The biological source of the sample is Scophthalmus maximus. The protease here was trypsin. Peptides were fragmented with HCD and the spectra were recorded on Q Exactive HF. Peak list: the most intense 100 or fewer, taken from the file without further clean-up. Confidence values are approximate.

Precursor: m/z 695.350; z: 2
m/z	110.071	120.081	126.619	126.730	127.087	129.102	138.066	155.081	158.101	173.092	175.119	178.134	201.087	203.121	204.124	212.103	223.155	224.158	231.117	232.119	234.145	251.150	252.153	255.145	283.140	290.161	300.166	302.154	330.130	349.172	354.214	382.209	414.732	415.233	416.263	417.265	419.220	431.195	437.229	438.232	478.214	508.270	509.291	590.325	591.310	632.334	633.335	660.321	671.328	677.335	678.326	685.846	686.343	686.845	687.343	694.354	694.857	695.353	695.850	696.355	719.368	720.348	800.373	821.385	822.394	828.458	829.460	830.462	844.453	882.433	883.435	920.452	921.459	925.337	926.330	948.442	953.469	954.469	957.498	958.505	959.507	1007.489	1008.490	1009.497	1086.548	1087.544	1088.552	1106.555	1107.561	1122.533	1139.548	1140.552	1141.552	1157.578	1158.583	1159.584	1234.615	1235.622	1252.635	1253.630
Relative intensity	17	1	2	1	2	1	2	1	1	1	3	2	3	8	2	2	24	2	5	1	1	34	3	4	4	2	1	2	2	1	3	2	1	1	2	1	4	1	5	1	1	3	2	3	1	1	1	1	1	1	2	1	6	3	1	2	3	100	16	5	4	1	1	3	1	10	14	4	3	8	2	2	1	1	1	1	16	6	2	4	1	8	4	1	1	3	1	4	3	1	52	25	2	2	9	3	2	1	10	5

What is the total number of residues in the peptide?
Number of residues: 11.

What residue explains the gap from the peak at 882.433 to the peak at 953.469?
The gap equals 71.036 and corresponds to alanine (A), which has a residue mass of 71.037.

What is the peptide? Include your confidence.
HLWAYESLQSR - 99%

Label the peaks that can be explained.
110.071 H immonium
175.119 y1
223.155 a2
224.158 a2 iso1
251.150 b2
252.153 b2 iso1
419.220 b3-H2O
437.229 b3
438.232 b3 iso1
508.270 b4
590.325 y5
671.328 b5
686.343 p-H2O++
686.845 p-H2O++ iso1
687.343 p-H2O++ iso2
695.353 p++
695.850 p++ iso1
696.355 p++ iso2
719.368 y6
800.373 b6
882.433 y7
883.435 y7 iso1
953.469 y8
954.469 y8 iso1
1139.548 y9
1140.552 y9 iso1
1141.552 y9 iso2
1234.615 y10-H2O
1235.622 y10-H2O iso1
1252.635 y10
1253.630 y10 iso1

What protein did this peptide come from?
Nipsnap homolog 1 (C. elegans) (nipsnap1, A0A8D3DZ58), residues 235 to 245 (shared; other genes: 1).

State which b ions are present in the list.
b2, b3, b4, b5 and b6.